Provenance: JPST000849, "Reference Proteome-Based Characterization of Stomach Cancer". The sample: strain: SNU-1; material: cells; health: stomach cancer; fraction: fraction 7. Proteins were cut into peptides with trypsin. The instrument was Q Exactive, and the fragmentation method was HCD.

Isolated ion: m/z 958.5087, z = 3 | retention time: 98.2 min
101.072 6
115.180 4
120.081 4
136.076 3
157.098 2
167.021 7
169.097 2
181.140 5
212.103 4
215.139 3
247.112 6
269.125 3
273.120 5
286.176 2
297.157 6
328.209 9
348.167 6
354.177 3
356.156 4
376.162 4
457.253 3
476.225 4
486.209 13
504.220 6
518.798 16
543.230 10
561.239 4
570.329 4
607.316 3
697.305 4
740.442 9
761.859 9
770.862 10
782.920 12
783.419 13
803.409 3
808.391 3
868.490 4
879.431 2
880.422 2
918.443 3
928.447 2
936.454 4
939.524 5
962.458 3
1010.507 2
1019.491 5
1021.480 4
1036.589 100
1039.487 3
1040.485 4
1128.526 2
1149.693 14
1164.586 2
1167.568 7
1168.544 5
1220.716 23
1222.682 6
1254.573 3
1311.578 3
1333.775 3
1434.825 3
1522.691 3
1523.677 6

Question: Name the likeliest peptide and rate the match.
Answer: GGGGFGAGPGPGGLQSGQTIALPAQGLIEFR(+6) - 0.99

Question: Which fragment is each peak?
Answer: imm. Q (101.072); imm. F (120.081); internal-PA (169.097); y1 (181.140); internal-GPG (212.103); internal-TI (215.139); internal-GPGG (269.125); internal-QSG (273.120); internal-TIA (286.176); internal-PAQ (297.157); y2 (328.209); a5 (348.167); internal-PAQG (354.177); b5 (376.162); y3 (457.253); a7 (476.225); b7-H2O (486.209); b7 (504.220); y9^2+ (518.798); b8-H2O (543.230); b8 (561.239); y4 (570.329); b10-H2O (697.305); y6 (740.442); y7 (868.490); y8 (939.524); b14-H2O (1021.480); y9 (1036.589); b14 (1039.487); b14 M+1 (1040.485); y10 (1149.693); b15 (1167.568); y11 (1220.716); b16 (1254.573); y12 (1333.775); y13 (1434.825); b19-H2O (1522.691); b19-NH3 (1523.677)